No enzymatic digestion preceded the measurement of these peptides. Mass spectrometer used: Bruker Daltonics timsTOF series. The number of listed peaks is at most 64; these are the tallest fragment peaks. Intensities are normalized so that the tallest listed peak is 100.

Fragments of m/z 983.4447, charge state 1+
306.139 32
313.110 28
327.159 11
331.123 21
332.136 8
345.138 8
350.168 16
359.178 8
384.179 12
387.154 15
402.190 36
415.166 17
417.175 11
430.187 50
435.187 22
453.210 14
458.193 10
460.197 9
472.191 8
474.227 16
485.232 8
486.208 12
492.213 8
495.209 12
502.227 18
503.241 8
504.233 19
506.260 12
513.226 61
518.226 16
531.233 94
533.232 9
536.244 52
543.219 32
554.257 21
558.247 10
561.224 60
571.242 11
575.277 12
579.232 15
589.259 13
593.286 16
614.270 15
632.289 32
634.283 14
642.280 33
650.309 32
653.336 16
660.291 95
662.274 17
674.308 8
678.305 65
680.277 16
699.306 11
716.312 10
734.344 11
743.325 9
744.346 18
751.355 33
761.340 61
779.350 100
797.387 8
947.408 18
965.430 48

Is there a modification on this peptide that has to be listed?
No, nothing to report.

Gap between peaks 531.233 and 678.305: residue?
The difference is 147.072, which corresponds to phenylalanine (F), residue mass 147.068.

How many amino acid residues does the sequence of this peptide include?
The peptide is 9 residues long.

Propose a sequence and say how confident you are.
DASGVTFTW, 0.99

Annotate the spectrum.
ion	m/z
y2	306.139
b4-H2O	313.110
b4	331.123
int TFT	350.168
a5	402.190
b5	430.187
y3	453.210
a6	503.241
b6-H2O	513.226
b6	531.233
y4-H2O	536.244
y4	554.257
a7	650.309
y5	653.336
b7-H2O	660.291
b7	678.305
a8	751.355
b8-H2O	761.340
b8	779.350
y7	797.387
precursor-H2O	965.430